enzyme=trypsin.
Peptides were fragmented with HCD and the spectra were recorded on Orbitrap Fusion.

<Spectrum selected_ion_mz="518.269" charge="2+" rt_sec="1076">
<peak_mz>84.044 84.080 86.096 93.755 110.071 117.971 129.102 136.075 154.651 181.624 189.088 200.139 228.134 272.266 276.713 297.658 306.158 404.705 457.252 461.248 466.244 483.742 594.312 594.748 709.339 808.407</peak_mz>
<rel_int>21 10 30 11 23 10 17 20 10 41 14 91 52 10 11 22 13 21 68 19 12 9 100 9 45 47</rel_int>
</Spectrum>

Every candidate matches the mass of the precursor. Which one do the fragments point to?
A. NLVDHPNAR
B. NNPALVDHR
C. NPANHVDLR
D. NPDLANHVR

Answer: A, NLVDHPNAR.

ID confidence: 99%
Peaks accounted for: immonium L/I at 86.096, immonium H at 110.071, a2 at 200.139, b2 at 228.134, y5²⁺ at 297.658, y7²⁺ at 404.705, y4 at 457.252, y8²⁺ at 461.248, y5 at 594.312, y6 at 709.339, y7 at 808.407